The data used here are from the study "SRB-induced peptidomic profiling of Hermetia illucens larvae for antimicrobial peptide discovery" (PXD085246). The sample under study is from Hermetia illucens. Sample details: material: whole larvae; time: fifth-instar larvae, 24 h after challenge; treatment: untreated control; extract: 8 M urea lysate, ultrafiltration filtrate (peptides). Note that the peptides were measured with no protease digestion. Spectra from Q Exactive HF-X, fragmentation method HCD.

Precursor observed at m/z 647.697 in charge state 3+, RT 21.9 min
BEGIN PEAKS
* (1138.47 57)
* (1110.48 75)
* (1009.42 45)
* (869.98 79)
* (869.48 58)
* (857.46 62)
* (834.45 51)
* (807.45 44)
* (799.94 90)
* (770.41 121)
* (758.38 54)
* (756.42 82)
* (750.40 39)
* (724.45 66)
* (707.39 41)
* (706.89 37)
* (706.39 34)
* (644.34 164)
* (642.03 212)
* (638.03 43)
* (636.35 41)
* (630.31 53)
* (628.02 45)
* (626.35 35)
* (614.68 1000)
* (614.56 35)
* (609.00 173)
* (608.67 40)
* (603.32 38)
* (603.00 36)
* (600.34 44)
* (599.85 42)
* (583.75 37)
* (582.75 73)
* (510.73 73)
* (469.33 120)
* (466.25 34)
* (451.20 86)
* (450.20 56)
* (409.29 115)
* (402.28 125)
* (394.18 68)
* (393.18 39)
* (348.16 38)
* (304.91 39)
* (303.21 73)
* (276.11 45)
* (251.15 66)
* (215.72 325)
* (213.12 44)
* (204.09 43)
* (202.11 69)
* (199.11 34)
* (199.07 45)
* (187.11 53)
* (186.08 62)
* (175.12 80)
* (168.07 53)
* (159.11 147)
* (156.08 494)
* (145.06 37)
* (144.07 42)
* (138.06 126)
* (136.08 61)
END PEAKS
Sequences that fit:
* SVRSVDNVFLHREKRV: 99%
Mods: none
Molecular formula: C84H141N29O24
Calculated monoisotopic mass: 1940.0704 Da
Share of listed intensity explained: 23%
Cleavages seen: 8 of 15
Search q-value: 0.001
Protein's organism: Hermetia illucens
Order not shown by the fragments: S1-V2, V8-E13, R15-V16
Fragment ions:
BEGIN PEAKS
* (1138.47 57) <?>
* (1110.48 75) <?>
* (1009.42 45) <?>
* (869.98 79) <y14-NH3++ M+1>
* (869.48 58) <y14-NH3++>
* (857.46 62) <?>
* (834.45 51) <b14++>
* (807.45 44) <y6-NH3>
* (799.94 90) <y13++>
* (770.41 121) <b13++>
* (758.38 54) <b7>
* (756.42 82) <y12++>
* (750.40 39) <?>
* (724.45 66) <?>
* (707.39 41) <y11++ M+1>
* (706.89 37) <y11++>
* (706.39 34) <?>
* (644.34 164) <b6>
* (642.03 212) <parent-NH3+++>
* (638.03 43) <?>
* (636.35 41) <?>
* (630.31 53) <?>
* (628.02 45) <?>
* (626.35 35) <?>
* (614.68 1000) <?>
* (614.56 35) <?>
* (609.00 173) <?>
* (608.67 40) <?>
* (603.32 38) <?>
* (603.00 36) <?>
* (600.34 44) <?>
* (599.85 42) <?>
* (583.75 37) <?>
* (582.75 73) <?>
* (510.73 73) <?>
* (469.33 120) <?>
* (466.25 34) <?>
* (451.20 86) <?>
* (450.20 56) <?>
* (409.29 115) <?>
* (402.28 125) <y3>
* (394.18 68) <?>
* (393.18 39) <?>
* (348.16 38) <?>
* (304.91 39) <?>
* (303.21 73) <?>
* (276.11 45) <?>
* (251.15 66) <?>
* (215.72 325) <?>
* (213.12 44) <?>
* (204.09 43) <?>
* (202.11 69) <?>
* (199.11 34) <?>
* (199.07 45) <?>
* (187.11 53) <b2>
* (186.08 62) <?>
* (175.12 80) <?>
* (168.07 53) <?>
* (159.11 147) <a2>
* (156.08 494) <?>
* (145.06 37) <?>
* (144.07 42) <?>
* (138.06 126) <?>
* (136.08 61) <?>
END PEAKS